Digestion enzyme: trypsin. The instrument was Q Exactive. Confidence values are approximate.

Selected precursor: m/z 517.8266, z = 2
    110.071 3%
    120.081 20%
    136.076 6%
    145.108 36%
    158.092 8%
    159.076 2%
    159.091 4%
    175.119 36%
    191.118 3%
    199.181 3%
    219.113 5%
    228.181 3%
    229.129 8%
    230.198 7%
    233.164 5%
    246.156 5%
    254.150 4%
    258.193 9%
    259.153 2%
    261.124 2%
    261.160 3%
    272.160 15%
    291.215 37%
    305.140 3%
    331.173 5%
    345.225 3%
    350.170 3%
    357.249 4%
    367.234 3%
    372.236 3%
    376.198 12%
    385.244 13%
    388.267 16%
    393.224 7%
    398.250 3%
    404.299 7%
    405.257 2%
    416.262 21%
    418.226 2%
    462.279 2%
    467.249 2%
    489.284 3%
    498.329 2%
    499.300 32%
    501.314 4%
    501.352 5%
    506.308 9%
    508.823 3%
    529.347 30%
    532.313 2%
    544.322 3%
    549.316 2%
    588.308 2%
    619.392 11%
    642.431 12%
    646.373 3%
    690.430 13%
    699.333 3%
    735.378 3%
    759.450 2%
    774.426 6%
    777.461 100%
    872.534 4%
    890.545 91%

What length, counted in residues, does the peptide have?
Residues: 8.

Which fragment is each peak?
F immonium at 120.081, whole tag at 145.108, y1-NH3 at 158.092, int(SA) at 159.076, y1 at 175.119, int(FA-CO) at 191.118, int(FA) at 219.113, y2-NH3 at 229.129, a1 at 230.198, int(IF-CO) at 233.164, y2 at 246.156, int(SAL-H2O) at 254.150, b1 at 258.193, int(IF) at 261.160, int(SAL) at 272.160, b2 at 345.225, y3-NH3 at 376.198, int(SALI) at 385.244, a3 at 388.267, y3 at 393.224, b3-H2O at 398.250, b3 at 416.262, y4-NH3 at 489.284, a4 at 501.352, y4 at 506.308, precursor-H2O++ at 508.823, b4 at 529.347, y5 at 619.392, b5 at 642.431, y6 at 690.430, y7-H2O at 759.450, y7 at 777.461

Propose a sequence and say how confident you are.
[+144.1021]-ISALIFAR
P(correct): 99%
Other possibilities: nothing close

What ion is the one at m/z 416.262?
m/z 416.262 represents b3, namely the first 3 residues (ISA), charge 1+.

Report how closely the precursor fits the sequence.
A theoretical m/z of 517.8276 puts the error at -1.9 ppm.